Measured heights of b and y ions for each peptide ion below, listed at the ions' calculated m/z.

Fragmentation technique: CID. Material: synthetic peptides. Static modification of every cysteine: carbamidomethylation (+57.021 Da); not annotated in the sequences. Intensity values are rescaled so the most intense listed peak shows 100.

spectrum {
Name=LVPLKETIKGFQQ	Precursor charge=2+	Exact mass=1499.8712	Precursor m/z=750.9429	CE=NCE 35
| mass | I | annotation |
| :--- | :--- | :--- |
| 213.160 | 1 | b2 |
| 275.135 | 1 | y2 |
| 310.213 | 1 | b3 |
| 360.706 | 1 | y6++ |
| 391.245 | 1 | b7++ |
| 411.229 | 1 | y7++ |
| 422.203 | 1 | y3 |
| 423.297 | 1 | b4 |
| 475.751 | 1 | y8++ |
| 479.225 | 2 | y4 |
| 539.798 | 4 | y9++ |
| 540.345 | 2 | b10++ |
| 551.392 | 1 | b5 |
| 596.340 | 1 | y10++ |
| 607.320 | 5 | y5 |
| 613.879 | 1 | b11++ |
| 644.867 | 100 | y11++ |
| 677.908 | 3 | b12++ |
| 680.434 | 1 | b6 |
| 694.401 | 2 | y12++ |
| 720.404 | 2 | y6 |
| 781.482 | 1 | b7 |
| 821.452 | 5 | y7 |
| 894.566 | 3 | b8 |
| 950.494 | 10 | y8 |
| 1022.661 | 2 | b9 |
| 1078.589 | 5 | y9 |
| 1079.682 | 2 | b10 |
| 1191.673 | 1 | y10 |
| 1226.751 | 2 | b11 |
| 1288.726 | 4 | y11 |
| 1354.809 | 1 | b12 |
| 1387.794 | 1 | y12 |
}

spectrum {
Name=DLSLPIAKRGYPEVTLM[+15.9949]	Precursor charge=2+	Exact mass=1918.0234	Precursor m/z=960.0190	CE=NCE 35
| mass | I | annotation |
| :--- | :--- | :--- |
| 279.137 | 3 | y2 |
| 316.150 | 9 | b3 |
| 380.185 | 5 | y3 |
| 429.234 | 2 | b4 |
| 479.253 | 5 | y4 |
| 526.287 | 3 | b5 |
| 526.317 | 3 | b10++ |
| 541.271 | 2 | y9++ |
| 605.318 | 2 | y10++ |
| 607.848 | 2 | b11++ |
| 608.296 | 2 | y5 |
| 639.371 | 3 | b6 |
| 640.837 | 3 | y11++ |
| 656.375 | 2 | b12++ |
| 697.379 | 1 | y12++ |
| 705.349 | 47 | y6 |
| 710.408 | 4 | b7 |
| 720.896 | 8 | b13++ |
| 745.905 | 59 | y13++ |
| 770.430 | 23 | b14++ |
| 802.447 | 15 | y14++ |
| 820.954 | 18 | b15++ |
| 838.503 | 2 | b8 |
| 845.963 | 19 | y15++ |
| 868.412 | 16 | y7 |
| 877.496 | 56 | b16++ |
| 902.505 | 95 | y16++ |
| 925.434 | 5 | y8 |
| 994.604 | 15 | b9 |
| 1051.626 | 7 | b10 |
| 1081.535 | 21 | y9 |
| 1209.630 | 16 | y10 |
| 1214.689 | 100 | b11 |
| 1280.667 | 17 | y11 |
| 1311.742 | 6 | b12 |
| 1393.751 | 5 | y12 |
| 1440.785 | 17 | b13 |
| 1490.804 | 52 | y13 |
| 1539.853 | 23 | b14 |
| 1603.888 | 1 | y14 |
| 1640.901 | 5 | b15 |
| 1690.920 | 1 | y15 |
| 1753.985 | 2 | b16 |
}

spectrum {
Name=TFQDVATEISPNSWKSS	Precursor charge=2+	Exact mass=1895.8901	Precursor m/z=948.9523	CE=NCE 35
| mass | I | annotation |
| :--- | :--- | :--- |
| 321.177 | 5 | y3 |
| 377.182 | 2 | b3 |
| 492.209 | 4 | b4 |
| 503.254 | 1 | y9++ |
| 507.256 | 6 | y4 |
| 591.277 | 7 | b5 |
| 594.288 | 6 | y5 |
| 618.299 | 2 | y11++ |
| 662.314 | 7 | b6 |
| 703.352 | 3 | y13++ |
| 708.331 | 3 | y6 |
| 760.865 | 4 | y14++ |
| 763.362 | 8 | b7 |
| 805.384 | 57 | y7 |
| 824.894 | 16 | y15++ |
| 852.915 | 6 | b15++ |
| 892.405 | 100 | b8 |
| 892.416 | 100 | y8 |
| 896.431 | 11 | b16++ |
| 898.429 | 2 | y16++ |
| 1005.489 | 49 | b9 |
| 1005.500 | 49 | y9 |
| 1092.521 | 19 | b10 |
| 1134.543 | 13 | y10 |
| 1189.573 | 1 | b11 |
| 1235.590 | 25 | y11 |
| 1303.616 | 3 | b12 |
| 1306.627 | 31 | y12 |
| 1390.649 | 10 | b13 |
| 1405.696 | 5 | y13 |
| 1520.723 | 5 | y14 |
| 1576.728 | 9 | b14 |
| 1648.781 | 1 | y15 |
| 1704.823 | 1 | b15 |
}

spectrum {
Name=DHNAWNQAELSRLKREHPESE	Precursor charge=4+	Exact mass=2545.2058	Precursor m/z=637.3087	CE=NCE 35
| mass | I | annotation |
| :--- | :--- | :--- |
| 184.072 | 1 | b3++ |
| 235.092 | 21 | y2 |
| 253.093 | 36 | b2 |
| 295.135 | 1 | y7+++ |
| 299.627 | 1 | y5++ |
| 312.630 | 6 | b5++ |
| 364.135 | 1 | y3 |
| 364.148 | 1 | y6++ |
| 367.136 | 9 | b3 |
| 369.651 | 8 | b6++ |
| 433.681 | 12 | b7++ |
| 438.173 | 18 | b4 |
| 442.199 | 2 | y7++ |
| 461.188 | 47 | y4 |
| 469.199 | 6 | b8++ |
| 494.267 | 3 | y12+++ |
| 506.246 | 1 | y8++ |
| 512.583 | 2 | b13+++ |
| 533.720 | 2 | b9++ |
| 537.281 | 6 | y13+++ |
| 560.960 | 13 | y14+++ |
| 562.788 | 4 | y9++ |
| 590.263 | 4 | b10++ |
| 598.247 | 18 | y5 |
| 607.315 | 10 | b15+++ |
| 624.253 | 47 | b5 |
| 641.661 | 1 | y16+++ |
| 650.329 | 5 | b16+++ |
| 684.355 | 16 | y11++ |
| 696.016 | 88 | b17+++ |
| 703.687 | 25 | y17+++ |
| 711.829 | 3 | b12++ |
| 727.289 | 48 | y6 |
| 727.366 | 48 | y18+++ |
| 728.367 | 12 | b18+++ |
| 738.295 | 8 | b6 |
| 740.897 | 17 | y12++ |
| 771.381 | 33 | b19+++ |
| 800.391 | 35 | b20+++ |
| 805.418 | 86 | y13++ |
| 811.067 | 4 | y20+++ |
| 832.419 | 12 | b14++ |
| 840.937 | 100 | y14++ |
| 866.354 | 5 | b7 |
| 883.390 | 3 | y7 |
| 904.966 | 18 | y15++ |
| 937.391 | 2 | b8 |
| 961.988 | 9 | y16++ |
| 1011.485 | 1 | y8 |
| 1043.520 | 1 | b17++ |
| 1055.027 | 8 | y17++ |
| 1066.434 | 2 | b9 |
| 1090.546 | 1 | y18++ |
| 1092.046 | 1 | b18++ |
| 1124.569 | 1 | y9 |
| 1147.567 | 1 | y19++ |
| 1179.518 | 1 | b10 |
}

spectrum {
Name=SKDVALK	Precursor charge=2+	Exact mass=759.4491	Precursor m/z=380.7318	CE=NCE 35
| mass | I | annotation |
| :--- | :--- | :--- |
| 147.113 | 10 | y1 |
| 216.134 | 17 | b2 |
| 251.137 | 1 | b5++ |
| 260.197 | 6 | y2 |
| 273.168 | 1 | y5++ |
| 307.679 | 1 | b6++ |
| 331.161 | 18 | b3 |
| 331.234 | 18 | y3 |
| 337.216 | 13 | y6++ |
| 430.230 | 23 | b4 |
| 430.302 | 23 | y4 |
| 501.267 | 5 | b5 |
| 545.329 | 100 | y5 |
| 614.351 | 17 | b6 |
| 673.424 | 1 | y6 |
}

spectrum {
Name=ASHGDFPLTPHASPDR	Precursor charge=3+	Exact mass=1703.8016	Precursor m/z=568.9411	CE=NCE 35
| mass | I | annotation |
| :--- | :--- | :--- |
| 159.076 | 1 | b2 |
| 175.119 | 10 | y1 |
| 177.082 | 1 | b4++ |
| 234.596 | 2 | b5++ |
| 237.619 | 1 | y4++ |
| 273.138 | 1 | y5++ |
| 290.146 | 1 | y2 |
| 296.135 | 13 | b3 |
| 308.130 | 1 | b6++ |
| 341.667 | 20 | y6++ |
| 353.157 | 5 | b4 |
| 356.656 | 10 | b7++ |
| 387.199 | 7 | y3 |
| 413.198 | 4 | b8++ |
| 440.717 | 9 | y8++ |
| 463.722 | 9 | b9++ |
| 468.184 | 21 | b5 |
| 474.231 | 20 | y4 |
| 497.259 | 6 | y9++ |
| 512.248 | 6 | b10++ |
| 545.268 | 100 | y5 |
| 545.786 | 100 | y10++ |
| 580.778 | 5 | b11++ |
| 615.252 | 17 | b6 |
| 616.296 | 16 | b12++ |
| 619.320 | 50 | y11++ |
| 659.812 | 7 | b13++ |
| 676.833 | 13 | y12++ |
| 682.327 | 17 | y6 |
| 705.344 | 69 | y13++ |
| 708.339 | 4 | b14++ |
| 712.305 | 3 | b7 |
| 765.852 | 39 | b15++ |
| 773.873 | 8 | y14++ |
| 779.379 | 53 | y7 |
| 817.390 | 1 | y15++ |
| 825.389 | 11 | b8 |
| 880.427 | 8 | y8 |
| 926.437 | 23 | b9 |
| 993.511 | 1 | y9 |
| 1023.489 | 2 | b10 |
| 1090.564 | 2 | y10 |
| 1160.548 | 1 | b11 |
| 1231.585 | 1 | b12 |
| 1237.632 | 1 | y11 |
| 1409.681 | 1 | y13 |
}

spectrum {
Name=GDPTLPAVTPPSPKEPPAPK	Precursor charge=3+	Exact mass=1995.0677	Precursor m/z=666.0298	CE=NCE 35
| mass | I | annotation |
| :--- | :--- | :--- |
| 270.108 | 1 | b3 |
| 371.156 | 1 | b4 |
| 412.255 | 1 | y4 |
| 432.253 | 1 | y8++ |
| 484.240 | 29 | b5 |
| 509.308 | 1 | y5 |
| 572.822 | 5 | y11++ |
| 581.293 | 1 | b6 |
| 623.346 | 5 | y12++ |
| 652.330 | 1 | b7 |
| 672.880 | 1 | y13++ |
| 708.398 | 1 | y14++ |
| 744.391 | 1 | b15++ |
| 751.398 | 1 | b8 |
| 756.925 | 100 | y15++ |
| 792.917 | 1 | b16++ |
| 813.467 | 4 | y16++ |
| 852.446 | 1 | b9 |
| 863.991 | 2 | y17++ |
| 876.962 | 1 | b18++ |
| 912.517 | 3 | y18++ |
| 925.488 | 1 | b19++ |
| 949.499 | 1 | b10 |
| 950.531 | 1 | y9 |
| 1047.583 | 1 | y10 |
| 1133.584 | 1 | b12 |
| 1144.636 | 1 | y11 |
| 1625.926 | 1 | y16 |
}

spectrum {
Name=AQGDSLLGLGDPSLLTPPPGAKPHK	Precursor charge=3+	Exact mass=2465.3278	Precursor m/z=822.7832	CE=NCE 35
| mass | I | annotation |
| :--- | :--- | :--- |
| 255.163 | 1 | y4++ |
| 257.124 | 1 | b3 |
| 284.172 | 1 | y2 |
| 319.193 | 1 | y6++ |
| 367.719 | 2 | y7++ |
| 372.151 | 6 | b4 |
| 381.224 | 2 | y3 |
| 416.245 | 5 | y8++ |
| 459.183 | 2 | b5 |
| 464.772 | 21 | y9++ |
| 509.319 | 2 | y4 |
| 515.296 | 4 | y10++ |
| 571.838 | 1 | y11++ |
| 572.267 | 6 | b6 |
| 580.357 | 1 | y5 |
| 628.380 | 1 | y12++ |
| 637.378 | 2 | y6 |
| 685.352 | 13 | b7 |
| 720.422 | 48 | y14++ |
| 734.431 | 7 | y7 |
| 742.373 | 6 | b8 |
| 777.936 | 11 | y15++ |
| 806.446 | 56 | y16++ |
| 831.484 | 4 | y8 |
| 855.457 | 11 | b9 |
| 862.988 | 14 | y17++ |
| 891.499 | 100 | y18++ |
| 912.479 | 3 | b10 |
| 928.536 | 29 | y9 |
| 948.041 | 46 | y19++ |
| 1004.583 | 12 | y20++ |
| 1027.505 | 13 | b11 |
| 1029.584 | 5 | y10 |
| 1043.563 | 1 | b22++ |
| 1048.099 | 18 | y21++ |
| 1105.613 | 6 | y22++ |
| 1124.558 | 1 | b12 |
| 1134.123 | 68 | y23++ |
| 1142.668 | 2 | y11 |
| 1160.618 | 3 | b24++ |
| 1211.590 | 1 | b13 |
| 1255.752 | 1 | y12 |
| 1324.674 | 4 | b14 |
| 1342.784 | 1 | y13 |
| 1437.758 | 2 | b15 |
| 1439.837 | 3 | y14 |
| 1538.806 | 5 | b16 |
}

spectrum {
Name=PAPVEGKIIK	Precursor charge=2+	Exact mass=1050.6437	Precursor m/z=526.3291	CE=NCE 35
| mass | I | annotation |
| :--- | :--- | :--- |
| 147.113 | 1 | y1 |
| 169.097 | 5 | b2 |
| 260.197 | 1 | y2 |
| 266.150 | 1 | b3 |
| 340.192 | 1 | b7++ |
| 344.224 | 1 | y6++ |
| 365.218 | 1 | b4 |
| 373.281 | 1 | y3 |
| 393.758 | 1 | y7++ |
| 442.284 | 100 | y8++ |
| 453.276 | 1 | b9++ |
| 477.803 | 8 | y9++ |
| 494.261 | 4 | b5 |
| 501.376 | 1 | y4 |
| 551.282 | 1 | b6 |
| 558.397 | 3 | y5 |
| 679.377 | 1 | b7 |
| 687.440 | 5 | y6 |
| 786.508 | 1 | y7 |
| 792.461 | 2 | b8 |
| 883.561 | 27 | y8 |
| 905.545 | 5 | b9 |
| 954.598 | 1 | y9 |
}

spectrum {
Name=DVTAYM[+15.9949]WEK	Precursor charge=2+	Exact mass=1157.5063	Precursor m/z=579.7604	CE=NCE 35
| mass | I | annotation |
| :--- | :--- | :--- |
| 215.103 | 24 | b2 |
| 276.155 | 2 | y2 |
| 305.139 | 1 | y4++ |
| 316.150 | 14 | b3 |
| 386.670 | 1 | y5++ |
| 387.187 | 10 | b4 |
| 422.189 | 1 | y6++ |
| 462.235 | 8 | y3 |
| 472.713 | 89 | y7++ |
| 522.247 | 3 | y8++ |
| 550.251 | 7 | b5 |
| 609.270 | 15 | y4 |
| 697.286 | 6 | b6 |
| 772.333 | 61 | y5 |
| 843.371 | 36 | y6 |
| 883.365 | 3 | b7 |
| 944.418 | 100 | y7 |
| 1012.408 | 16 | b8 |
}

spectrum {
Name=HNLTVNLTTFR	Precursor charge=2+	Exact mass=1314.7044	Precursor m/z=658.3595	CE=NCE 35
| mass | I | annotation |
| :--- | :--- | :--- |
| 252.109 | 29 | b2 |
| 319.187 | 1 | y5++ |
| 322.187 | 2 | y2 |
| 340.180 | 1 | b6++ |
| 365.193 | 10 | b3 |
| 376.208 | 1 | y6++ |
| 396.722 | 1 | b7++ |
| 423.235 | 6 | y3 |
| 425.743 | 1 | y7++ |
| 447.246 | 1 | b8++ |
| 466.241 | 5 | b4 |
| 476.267 | 1 | y8++ |
| 524.283 | 13 | y4 |
| 565.309 | 8 | b5 |
| 589.830 | 2 | y10++ |
| 637.367 | 8 | y5 |
| 679.352 | 3 | b6 |
| 751.410 | 35 | y6 |
| 792.436 | 8 | b7 |
| 850.478 | 32 | y7 |
| 893.484 | 4 | b8 |
| 951.526 | 82 | y8 |
| 994.532 | 2 | b9 |
| 1064.610 | 100 | y9 |
| 1141.600 | 2 | b10 |
| 1178.653 | 56 | y10 |
}

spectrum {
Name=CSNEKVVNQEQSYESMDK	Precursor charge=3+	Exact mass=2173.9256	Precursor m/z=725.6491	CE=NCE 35
| mass | I | annotation |
| :--- | :--- | :--- |
| 248.070 | 5 | b2 |
| 262.140 | 10 | y2 |
| 305.131 | 1 | y5++ |
| 310.129 | 1 | b5++ |
| 362.113 | 4 | b3 |
| 393.180 | 8 | y3 |
| 409.197 | 5 | b7++ |
| 430.179 | 3 | y7++ |
| 466.219 | 7 | b8++ |
| 480.212 | 42 | y4 |
| 491.155 | 13 | b4 |
| 494.208 | 8 | y8++ |
| 530.248 | 30 | b9++ |
| 558.729 | 5 | y9++ |
| 594.769 | 32 | b10++ |
| 609.255 | 38 | y5 |
| 619.250 | 10 | b5 |
| 622.759 | 19 | y10++ |
| 658.799 | 40 | b11++ |
| 679.780 | 59 | y11++ |
| 702.315 | 36 | b12++ |
| 718.319 | 17 | b6 |
| 772.318 | 47 | y6 |
| 778.849 | 3 | y13++ |
| 817.387 | 68 | b7 |
| 842.896 | 14 | y14++ |
| 848.368 | 15 | b14++ |
| 859.350 | 100 | y7 |
| 891.884 | 4 | b15++ |
| 907.417 | 11 | y15++ |
| 931.430 | 27 | b8 |
| 957.404 | 7 | b16++ |
| 964.439 | 49 | y16++ |
| 987.409 | 97 | y8 |
| 1014.917 | 24 | b17++ |
| 1059.489 | 10 | b9 |
| 1116.451 | 50 | y9 |
| 1188.531 | 13 | b10 |
| 1244.510 | 7 | y10 |
| 1316.590 | 1 | b11 |
| 1358.553 | 7 | y11 |
| 1403.622 | 1 | b12 |
| 1457.621 | 1 | y12 |
| 1566.685 | 1 | b13 |
| 1782.760 | 1 | b15 |
}

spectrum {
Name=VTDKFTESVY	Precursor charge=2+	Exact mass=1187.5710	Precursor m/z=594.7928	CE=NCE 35
| mass | I | annotation |
| :--- | :--- | :--- |
| 182.081 | 26 | y1 |
| 201.123 | 6 | b2 |
| 281.150 | 15 | y2 |
| 296.160 | 1 | b5++ |
| 316.150 | 3 | b3 |
| 346.684 | 1 | b6++ |
| 368.182 | 9 | y3 |
| 411.206 | 3 | b7++ |
| 437.221 | 5 | y7++ |
| 444.245 | 14 | b4 |
| 454.722 | 14 | b8++ |
| 494.735 | 2 | y8++ |
| 497.224 | 13 | y4 |
| 504.256 | 44 | b9++ |
| 545.259 | 3 | y9++ |
| 591.314 | 1 | b5 |
| 598.272 | 1 | y5 |
| 692.361 | 21 | b6 |
| 745.340 | 4 | y6 |
| 821.404 | 28 | b7 |
| 873.435 | 3 | y7 |
| 908.436 | 42 | b8 |
| 988.462 | 20 | y8 |
| 1007.504 | 100 | b9 |
| 1089.510 | 3 | y9 |
}

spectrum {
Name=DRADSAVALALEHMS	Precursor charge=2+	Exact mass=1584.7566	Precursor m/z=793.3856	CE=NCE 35
| mass | I | annotation |
| :--- | :--- | :--- |
| 237.090 | 1 | y2 |
| 272.135 | 1 | b2 |
| 343.172 | 2 | b3 |
| 358.172 | 1 | b7++ |
| 374.149 | 8 | y3 |
| 393.691 | 1 | b8++ |
| 400.702 | 1 | y7++ |
| 436.221 | 1 | y8++ |
| 450.233 | 3 | b9++ |
| 458.199 | 8 | b4 |
| 485.751 | 7 | b10++ |
| 485.755 | 7 | y9++ |
| 503.192 | 5 | y4 |
| 521.273 | 1 | y10++ |
| 542.293 | 3 | b11++ |
| 545.231 | 1 | b5 |
| 606.815 | 3 | b12++ |
| 616.269 | 10 | b6 |
| 616.276 | 10 | y5 |
| 622.303 | 1 | y12++ |
| 675.344 | 100 | b13++ |
| 687.313 | 17 | y6 |
| 715.337 | 12 | b7 |
| 735.872 | 26 | y14++ |
| 740.864 | 72 | b14++ |
| 786.374 | 4 | b8 |
| 800.397 | 2 | y7 |
| 871.434 | 11 | y8 |
| 899.458 | 23 | b9 |
| 970.495 | 25 | b10 |
| 970.503 | 25 | y9 |
| 1041.540 | 1 | y10 |
| 1083.579 | 22 | b11 |
| 1128.572 | 8 | y11 |
| 1212.622 | 54 | b12 |
| 1243.599 | 1 | y12 |
| 1314.636 | 1 | y13 |
| 1349.681 | 2 | b13 |
}